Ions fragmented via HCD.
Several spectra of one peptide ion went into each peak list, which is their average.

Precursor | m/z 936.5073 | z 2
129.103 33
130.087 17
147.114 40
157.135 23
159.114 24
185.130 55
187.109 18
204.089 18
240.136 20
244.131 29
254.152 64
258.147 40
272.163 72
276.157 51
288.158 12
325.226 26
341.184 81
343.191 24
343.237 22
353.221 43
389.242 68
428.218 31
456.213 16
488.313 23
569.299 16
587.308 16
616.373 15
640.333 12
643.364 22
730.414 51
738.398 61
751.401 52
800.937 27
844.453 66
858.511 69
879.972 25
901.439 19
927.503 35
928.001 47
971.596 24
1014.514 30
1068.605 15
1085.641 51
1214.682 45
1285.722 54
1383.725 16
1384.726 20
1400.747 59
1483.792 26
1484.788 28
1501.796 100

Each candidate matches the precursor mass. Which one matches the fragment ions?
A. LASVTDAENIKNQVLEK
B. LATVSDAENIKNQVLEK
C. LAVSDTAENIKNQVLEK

LASVTDAENIKNQVLEK, choice A. Matching the b and y ions to the spectrum gives 25 for A, 21 for B and 22 for C.

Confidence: near certain
Matched peaks:
y1 147.114
y2 276.157
y3 389.242
y4 488.313
y5 616.373
y6 730.414
y7 858.511
y8 971.596
y9 1085.641
y10 1214.682
y11 1285.722
y11^2 643.364
y12 1400.747
y13 1501.796
y13^2 751.401
y14^2 800.937
y15^2 844.453
y16^2 879.972
b2 185.130
b3 272.163
b6 587.308
b9 901.439
b10 1014.514
b13 1384.726
b14 1483.792
y1-H2O 129.103
y1-NH3 130.087
y2-H2O 258.147
y9-NH3 1068.605
y12-NH3 1383.725
b3-H2O 254.152
b4-H2O 353.221
b6-H2O 569.299
b7-H2O 640.333
a2 157.135
p-H2O^2 927.503
p-NH3^2 928.001
internal SV-CO 159.114
internal SV 187.109
internal SVT 288.158
internal AENI 428.218
b14 13C 1484.788